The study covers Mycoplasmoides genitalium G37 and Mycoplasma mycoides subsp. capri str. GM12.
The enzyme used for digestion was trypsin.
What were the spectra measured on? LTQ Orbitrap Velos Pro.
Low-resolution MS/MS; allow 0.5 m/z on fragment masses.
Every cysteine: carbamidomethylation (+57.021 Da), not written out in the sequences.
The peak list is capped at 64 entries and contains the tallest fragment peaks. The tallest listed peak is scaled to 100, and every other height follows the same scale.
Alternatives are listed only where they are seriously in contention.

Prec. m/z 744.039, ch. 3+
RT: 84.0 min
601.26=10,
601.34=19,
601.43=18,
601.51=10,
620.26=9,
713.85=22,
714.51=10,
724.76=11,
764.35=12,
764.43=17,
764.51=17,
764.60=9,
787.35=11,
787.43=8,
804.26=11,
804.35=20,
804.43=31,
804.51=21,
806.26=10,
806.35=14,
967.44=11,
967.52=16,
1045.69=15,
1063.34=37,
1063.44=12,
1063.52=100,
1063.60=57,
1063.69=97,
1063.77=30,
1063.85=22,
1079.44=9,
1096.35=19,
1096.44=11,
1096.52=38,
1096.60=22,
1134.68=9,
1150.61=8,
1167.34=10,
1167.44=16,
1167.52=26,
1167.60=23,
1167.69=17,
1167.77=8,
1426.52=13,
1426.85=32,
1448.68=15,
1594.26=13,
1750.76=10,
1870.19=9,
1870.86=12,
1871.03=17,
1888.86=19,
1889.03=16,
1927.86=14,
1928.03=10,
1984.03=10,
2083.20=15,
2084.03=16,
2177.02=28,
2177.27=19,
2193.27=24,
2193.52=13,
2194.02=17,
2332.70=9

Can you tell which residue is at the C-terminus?
Lysine [K].

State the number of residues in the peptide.
The peptide is 20 residues long.

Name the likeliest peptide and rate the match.
NNIDYALYEAPTTYGQIGVK (near certain)

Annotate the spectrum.
- y6, 601.34
- b5, 620.26
- y13++, 713.85
- y7, 764.43
- b7-NH3, 787.35
- b7, 804.43
- y15++ or b14-H2O++, 806.26
- b8, 967.52
- y10, 1063.52
- b9-NH3, 1079.44
- b9, 1096.52
- y11, 1134.68
- b10, 1167.52
- y13, 1426.85
- b13-H2O, 1448.68
- y17, 1888.86
- b17, 1927.86